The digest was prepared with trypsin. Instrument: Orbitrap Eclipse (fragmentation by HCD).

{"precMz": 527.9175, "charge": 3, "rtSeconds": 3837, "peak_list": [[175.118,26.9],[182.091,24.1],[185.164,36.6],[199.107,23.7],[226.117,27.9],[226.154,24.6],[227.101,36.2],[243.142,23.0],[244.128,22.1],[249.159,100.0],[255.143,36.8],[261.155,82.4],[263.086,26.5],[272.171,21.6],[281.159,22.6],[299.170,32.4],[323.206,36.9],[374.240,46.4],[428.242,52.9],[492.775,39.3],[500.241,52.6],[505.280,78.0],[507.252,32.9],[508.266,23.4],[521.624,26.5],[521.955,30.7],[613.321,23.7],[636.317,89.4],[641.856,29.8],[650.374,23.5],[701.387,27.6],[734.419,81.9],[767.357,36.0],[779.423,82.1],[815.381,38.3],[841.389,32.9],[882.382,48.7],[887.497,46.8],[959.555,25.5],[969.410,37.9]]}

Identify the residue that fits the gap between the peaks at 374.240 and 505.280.
Gap of 131.040 observed, consistent with residue mass 131.040 for methionine (M).

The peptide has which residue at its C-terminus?
Lysine, i.e. K.

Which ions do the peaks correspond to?
261.155 [y2], 374.240 [y3], 505.280 [y4], 636.317 [y5], 767.357 [y6], 882.382 [y7], 969.410 [y8], 243.142 [b2], 500.241 [b4], 613.321 [b5], 815.381 [b7], 244.128 [y2-NH3], 226.117 [b2-NH3]

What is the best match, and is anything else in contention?
NKEQLSDMMMINK - 99%